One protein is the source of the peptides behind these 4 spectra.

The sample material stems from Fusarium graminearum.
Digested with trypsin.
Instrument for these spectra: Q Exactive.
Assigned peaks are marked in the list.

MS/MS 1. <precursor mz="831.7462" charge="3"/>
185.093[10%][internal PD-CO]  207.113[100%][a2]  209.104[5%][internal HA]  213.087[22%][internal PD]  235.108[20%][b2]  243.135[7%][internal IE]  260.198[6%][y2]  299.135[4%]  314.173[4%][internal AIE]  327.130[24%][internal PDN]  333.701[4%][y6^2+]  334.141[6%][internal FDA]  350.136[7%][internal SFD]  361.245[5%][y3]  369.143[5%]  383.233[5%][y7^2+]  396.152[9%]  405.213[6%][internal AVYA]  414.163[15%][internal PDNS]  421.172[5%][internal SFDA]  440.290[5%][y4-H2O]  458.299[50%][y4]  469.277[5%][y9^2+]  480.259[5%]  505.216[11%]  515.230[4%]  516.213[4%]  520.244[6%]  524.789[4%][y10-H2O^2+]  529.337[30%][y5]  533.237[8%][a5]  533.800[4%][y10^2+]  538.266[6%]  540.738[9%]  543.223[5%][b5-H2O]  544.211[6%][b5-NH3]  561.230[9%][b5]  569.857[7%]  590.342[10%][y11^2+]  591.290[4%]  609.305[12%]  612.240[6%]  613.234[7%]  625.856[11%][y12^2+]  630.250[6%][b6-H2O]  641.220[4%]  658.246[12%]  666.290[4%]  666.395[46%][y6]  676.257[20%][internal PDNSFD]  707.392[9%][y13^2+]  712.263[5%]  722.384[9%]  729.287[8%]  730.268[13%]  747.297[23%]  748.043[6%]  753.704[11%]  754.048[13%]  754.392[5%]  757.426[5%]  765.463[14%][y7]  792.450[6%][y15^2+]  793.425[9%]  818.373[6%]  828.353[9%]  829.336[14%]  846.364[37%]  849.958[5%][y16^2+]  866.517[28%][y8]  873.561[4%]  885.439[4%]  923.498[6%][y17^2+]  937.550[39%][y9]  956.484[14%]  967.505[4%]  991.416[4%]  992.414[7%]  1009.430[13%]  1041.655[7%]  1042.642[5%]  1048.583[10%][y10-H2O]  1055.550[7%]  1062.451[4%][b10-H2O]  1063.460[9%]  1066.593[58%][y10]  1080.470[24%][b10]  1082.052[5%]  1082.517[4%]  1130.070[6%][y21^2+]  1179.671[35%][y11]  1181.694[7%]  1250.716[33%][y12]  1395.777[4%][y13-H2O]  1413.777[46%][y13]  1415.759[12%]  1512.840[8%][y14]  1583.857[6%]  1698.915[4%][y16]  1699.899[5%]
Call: SFPDNSFDAVYAIEATVHAPTLK (99%)

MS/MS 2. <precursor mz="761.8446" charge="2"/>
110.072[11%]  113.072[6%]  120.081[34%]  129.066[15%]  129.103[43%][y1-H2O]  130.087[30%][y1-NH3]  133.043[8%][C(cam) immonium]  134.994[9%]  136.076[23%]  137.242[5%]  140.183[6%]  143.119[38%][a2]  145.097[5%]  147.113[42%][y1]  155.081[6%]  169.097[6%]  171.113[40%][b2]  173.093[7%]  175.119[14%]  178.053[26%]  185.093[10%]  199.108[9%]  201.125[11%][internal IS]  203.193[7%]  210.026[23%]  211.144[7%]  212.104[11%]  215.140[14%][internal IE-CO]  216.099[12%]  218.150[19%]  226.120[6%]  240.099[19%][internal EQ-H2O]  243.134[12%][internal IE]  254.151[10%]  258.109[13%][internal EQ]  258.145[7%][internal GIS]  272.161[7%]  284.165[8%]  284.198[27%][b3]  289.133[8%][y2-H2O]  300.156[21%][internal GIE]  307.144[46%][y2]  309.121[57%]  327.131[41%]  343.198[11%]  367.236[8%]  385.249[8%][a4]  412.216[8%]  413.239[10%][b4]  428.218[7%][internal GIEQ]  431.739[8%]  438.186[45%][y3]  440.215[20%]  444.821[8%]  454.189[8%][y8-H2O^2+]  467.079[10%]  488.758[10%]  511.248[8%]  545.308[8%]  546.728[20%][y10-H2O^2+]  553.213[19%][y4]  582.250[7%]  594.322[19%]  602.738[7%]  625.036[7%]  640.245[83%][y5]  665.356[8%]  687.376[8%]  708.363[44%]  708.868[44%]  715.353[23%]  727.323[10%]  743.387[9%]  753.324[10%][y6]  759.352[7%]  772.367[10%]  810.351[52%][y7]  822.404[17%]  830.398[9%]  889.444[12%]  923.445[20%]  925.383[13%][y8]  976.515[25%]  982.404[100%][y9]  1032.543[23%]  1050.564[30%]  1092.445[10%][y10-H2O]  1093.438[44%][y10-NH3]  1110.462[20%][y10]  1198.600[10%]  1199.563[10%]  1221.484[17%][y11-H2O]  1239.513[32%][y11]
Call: LGIEQGDGISN[+0.9840]MC[+57.0215]K (99%)

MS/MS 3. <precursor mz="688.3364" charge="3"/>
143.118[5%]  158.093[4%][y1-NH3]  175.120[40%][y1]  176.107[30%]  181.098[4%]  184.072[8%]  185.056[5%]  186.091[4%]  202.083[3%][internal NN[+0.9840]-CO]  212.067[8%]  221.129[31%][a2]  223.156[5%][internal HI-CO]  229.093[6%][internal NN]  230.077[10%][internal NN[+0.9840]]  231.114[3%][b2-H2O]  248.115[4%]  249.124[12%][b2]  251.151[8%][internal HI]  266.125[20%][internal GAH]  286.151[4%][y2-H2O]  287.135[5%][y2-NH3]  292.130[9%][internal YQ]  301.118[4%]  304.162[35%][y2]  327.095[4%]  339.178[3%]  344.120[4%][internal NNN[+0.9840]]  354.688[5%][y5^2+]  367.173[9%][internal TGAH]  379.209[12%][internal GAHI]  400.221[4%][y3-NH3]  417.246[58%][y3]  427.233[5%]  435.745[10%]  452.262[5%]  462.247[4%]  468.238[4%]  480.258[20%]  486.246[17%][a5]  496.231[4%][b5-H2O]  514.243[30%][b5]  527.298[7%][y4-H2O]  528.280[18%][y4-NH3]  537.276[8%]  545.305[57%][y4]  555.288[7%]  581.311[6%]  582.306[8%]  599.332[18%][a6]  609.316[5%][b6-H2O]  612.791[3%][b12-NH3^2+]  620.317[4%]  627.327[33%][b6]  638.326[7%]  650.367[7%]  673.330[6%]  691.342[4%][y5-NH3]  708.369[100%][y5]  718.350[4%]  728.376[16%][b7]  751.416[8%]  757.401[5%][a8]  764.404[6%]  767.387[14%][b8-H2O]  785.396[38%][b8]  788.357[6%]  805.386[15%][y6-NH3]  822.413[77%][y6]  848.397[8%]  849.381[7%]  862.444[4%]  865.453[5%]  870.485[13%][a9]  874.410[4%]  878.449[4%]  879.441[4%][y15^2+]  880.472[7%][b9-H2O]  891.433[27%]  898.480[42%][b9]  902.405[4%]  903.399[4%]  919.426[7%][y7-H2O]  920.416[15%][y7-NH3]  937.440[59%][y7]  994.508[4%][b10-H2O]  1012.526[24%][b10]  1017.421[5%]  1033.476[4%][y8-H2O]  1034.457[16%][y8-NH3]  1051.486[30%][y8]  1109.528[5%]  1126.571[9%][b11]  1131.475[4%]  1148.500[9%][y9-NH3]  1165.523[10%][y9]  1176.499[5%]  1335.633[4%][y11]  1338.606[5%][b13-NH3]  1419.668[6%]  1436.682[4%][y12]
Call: FTGAHITGLNNN[+0.9840]NYQIER (98%)

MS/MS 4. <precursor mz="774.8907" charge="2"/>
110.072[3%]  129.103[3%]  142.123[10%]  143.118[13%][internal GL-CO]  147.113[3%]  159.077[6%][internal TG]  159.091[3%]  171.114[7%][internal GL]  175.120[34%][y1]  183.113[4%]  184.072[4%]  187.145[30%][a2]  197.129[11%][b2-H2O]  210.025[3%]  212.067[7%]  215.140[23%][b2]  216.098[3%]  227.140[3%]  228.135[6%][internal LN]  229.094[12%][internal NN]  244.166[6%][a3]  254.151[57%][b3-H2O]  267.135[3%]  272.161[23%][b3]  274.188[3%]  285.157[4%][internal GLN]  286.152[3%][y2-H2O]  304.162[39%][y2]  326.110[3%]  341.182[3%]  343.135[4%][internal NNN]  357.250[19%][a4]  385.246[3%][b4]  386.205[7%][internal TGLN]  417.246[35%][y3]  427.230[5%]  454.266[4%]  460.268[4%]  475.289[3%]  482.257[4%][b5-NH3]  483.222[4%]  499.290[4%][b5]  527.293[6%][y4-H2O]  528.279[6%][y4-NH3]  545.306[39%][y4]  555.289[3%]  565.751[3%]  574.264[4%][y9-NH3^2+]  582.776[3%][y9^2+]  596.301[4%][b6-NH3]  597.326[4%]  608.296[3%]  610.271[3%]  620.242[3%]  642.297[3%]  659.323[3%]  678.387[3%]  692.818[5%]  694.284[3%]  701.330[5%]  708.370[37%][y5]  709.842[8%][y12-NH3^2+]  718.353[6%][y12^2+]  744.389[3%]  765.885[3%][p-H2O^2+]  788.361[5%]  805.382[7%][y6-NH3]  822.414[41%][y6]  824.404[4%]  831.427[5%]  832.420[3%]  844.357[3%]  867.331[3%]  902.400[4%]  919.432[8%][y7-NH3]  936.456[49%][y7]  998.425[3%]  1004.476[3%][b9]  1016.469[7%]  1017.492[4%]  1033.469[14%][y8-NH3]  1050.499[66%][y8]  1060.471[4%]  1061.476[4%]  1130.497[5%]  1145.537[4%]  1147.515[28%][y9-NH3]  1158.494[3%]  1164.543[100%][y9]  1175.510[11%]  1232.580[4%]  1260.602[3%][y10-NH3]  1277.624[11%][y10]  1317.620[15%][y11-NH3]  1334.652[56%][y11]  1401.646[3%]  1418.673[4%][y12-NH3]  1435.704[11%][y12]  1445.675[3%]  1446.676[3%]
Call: ITGLNNNNYQIER (99%)

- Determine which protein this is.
  Sterol 24-C-methyltransferase ERG6A (FG02783.1, I1RGC4, Gibberella zeae).

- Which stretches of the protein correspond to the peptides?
  FTGAHITGLNNNNYQIER (151-168), ITGLNNNNYQIER (156-168), SFPDNSFDAVYAIEATVHAPTLK (193-215), LGIEQGDGISNMCK (254-267).

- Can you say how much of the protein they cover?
  They account for 55 of the protein's 381 residues (14%).